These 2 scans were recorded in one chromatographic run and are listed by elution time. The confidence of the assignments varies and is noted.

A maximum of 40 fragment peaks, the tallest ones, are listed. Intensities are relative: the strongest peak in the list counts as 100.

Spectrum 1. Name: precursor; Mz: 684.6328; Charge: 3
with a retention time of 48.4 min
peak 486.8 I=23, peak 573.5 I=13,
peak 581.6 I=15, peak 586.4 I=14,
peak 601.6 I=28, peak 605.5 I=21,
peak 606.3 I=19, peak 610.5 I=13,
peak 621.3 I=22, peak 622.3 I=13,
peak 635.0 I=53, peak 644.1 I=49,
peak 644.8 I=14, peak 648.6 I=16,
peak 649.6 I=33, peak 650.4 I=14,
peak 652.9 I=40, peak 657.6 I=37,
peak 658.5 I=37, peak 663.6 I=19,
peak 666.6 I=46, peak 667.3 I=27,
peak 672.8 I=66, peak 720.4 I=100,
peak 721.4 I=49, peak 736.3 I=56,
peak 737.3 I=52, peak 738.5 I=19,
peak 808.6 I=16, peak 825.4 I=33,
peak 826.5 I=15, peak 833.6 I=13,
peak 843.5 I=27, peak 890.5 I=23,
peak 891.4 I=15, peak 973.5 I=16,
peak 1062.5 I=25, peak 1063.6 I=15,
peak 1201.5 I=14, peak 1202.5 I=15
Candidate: ENGHTVGFMGDGIN[+0.9840]DAAAM[+15.9949]K
ID confidence: 45%
Runners-up: EN[+0.9840]GHTVGFMGDGINDAAAM[+15.9949]K, 30%
The peaks do not settle the modification site.
Neutral mass: 2050.877 Da
Annotated peaks for the leading candidate: b11^2 (573.5), b12^2 (601.6), b6-NH3 (621.3), a7 (667.3), b8-NH3 (825.4), b8-NH3 M+1 (826.5), b9 (973.5), b12 (1202.5)

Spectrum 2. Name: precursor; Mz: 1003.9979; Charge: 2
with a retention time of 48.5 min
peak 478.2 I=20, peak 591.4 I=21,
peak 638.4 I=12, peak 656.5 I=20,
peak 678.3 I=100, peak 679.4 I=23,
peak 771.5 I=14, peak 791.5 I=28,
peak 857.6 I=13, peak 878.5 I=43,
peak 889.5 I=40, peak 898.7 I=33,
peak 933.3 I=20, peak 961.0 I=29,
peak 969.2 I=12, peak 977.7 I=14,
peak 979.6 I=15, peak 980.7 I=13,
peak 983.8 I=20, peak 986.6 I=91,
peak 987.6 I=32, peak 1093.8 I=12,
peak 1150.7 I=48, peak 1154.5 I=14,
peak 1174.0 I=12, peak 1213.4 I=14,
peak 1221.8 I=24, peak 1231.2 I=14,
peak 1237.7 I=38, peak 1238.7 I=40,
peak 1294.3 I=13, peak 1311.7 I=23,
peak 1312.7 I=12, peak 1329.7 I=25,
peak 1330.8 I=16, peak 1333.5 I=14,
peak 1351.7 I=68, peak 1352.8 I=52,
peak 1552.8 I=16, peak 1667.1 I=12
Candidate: LVQN[+0.9840]SINSGNTSISLDESK
ID confidence: 70%
Runners-up: LVQ[+0.9840]NSINSGNTSISLDESK, 10%; LVQNSIN[+0.9840]SGNTSISLDESK, 5%
The peaks do not settle the modification site.
Neutral mass: 2005.981 Da
Annotated peaks for the leading candidate: y4 (478.2), y5 (591.4), b6-H2O (638.4), b6 (656.5), y6 (678.3), y6 M+1 (679.4), y7 (791.5), b8 (857.6), y8 (878.5), y9 (979.6), y10 (1093.8), y11 (1150.7), y12 (1237.7), b13-H2O (1311.7), b13 (1329.7), b13 M+1 (1330.8), y13 (1351.7), y13 M+1 (1352.8)

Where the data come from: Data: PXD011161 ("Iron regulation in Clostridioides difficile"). The biological source of the sample is Clostridioides difficile 050-P50-2011. Recorded for this sample: material: cells (cytoplasmic proteome); genotype: wild type; treatment: high iron; dose: 15 µM iron; time: exponential growth phase; medium: Clostridium difficile minimal medium (CDMM). The peptides result from digestion with trypsin. Peptides were fragmented with CID and the spectra were recorded on LTQ Orbitrap Elite. Fragment masses are of low resolution, good to about 0.5 m/z.